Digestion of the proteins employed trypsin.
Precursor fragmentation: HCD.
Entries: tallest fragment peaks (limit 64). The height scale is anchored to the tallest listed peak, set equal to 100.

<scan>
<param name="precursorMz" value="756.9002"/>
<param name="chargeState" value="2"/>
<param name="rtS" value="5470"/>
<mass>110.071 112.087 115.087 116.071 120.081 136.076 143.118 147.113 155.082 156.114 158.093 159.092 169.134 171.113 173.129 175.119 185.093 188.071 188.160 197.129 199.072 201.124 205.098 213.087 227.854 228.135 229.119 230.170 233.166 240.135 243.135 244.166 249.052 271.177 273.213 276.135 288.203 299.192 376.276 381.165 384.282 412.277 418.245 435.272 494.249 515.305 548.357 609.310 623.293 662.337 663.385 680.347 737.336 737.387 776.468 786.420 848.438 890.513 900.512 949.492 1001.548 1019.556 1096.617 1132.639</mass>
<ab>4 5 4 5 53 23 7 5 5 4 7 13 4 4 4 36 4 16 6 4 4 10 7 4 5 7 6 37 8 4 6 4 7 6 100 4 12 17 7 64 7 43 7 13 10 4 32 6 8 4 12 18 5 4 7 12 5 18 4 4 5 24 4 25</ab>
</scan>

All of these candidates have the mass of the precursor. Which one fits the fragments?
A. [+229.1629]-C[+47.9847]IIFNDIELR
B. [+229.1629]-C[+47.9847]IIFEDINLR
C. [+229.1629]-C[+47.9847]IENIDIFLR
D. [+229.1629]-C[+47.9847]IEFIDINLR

Pick C, [+229.1629]-C[+47.9847]IENIDIFLR. b and y ions matched in the spectrum: 6 for A, 6 for B, 13 for C and 8 for D.

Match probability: 90%
Matched peaks: {"b(1)": 381.17, "Imm-F": 120.08, "intact tag": 230.17, "y(1)": 175.12, "y(4)": 548.36, "y(9)": 1132.64, "y(8)": 1019.56, "y(7)": 890.51, "y(3)": 435.27, "y(5)": 663.39, "y(2)": 288.20, "b(2)": 494.25, "int ID-CO": 201.12, "b(3)": 623.29, "int NI": 228.14, "y(6)": 776.47, "y(3)-NH3": 418.25, "y(1)-NH3": 158.09, "int IE": 243.14, "y(2)-NH3": 271.18, "int ID": 229.12, "y(8)-H2O": 1001.55, "Imm-R-NH3": 112.09, "b(4)": 737.34}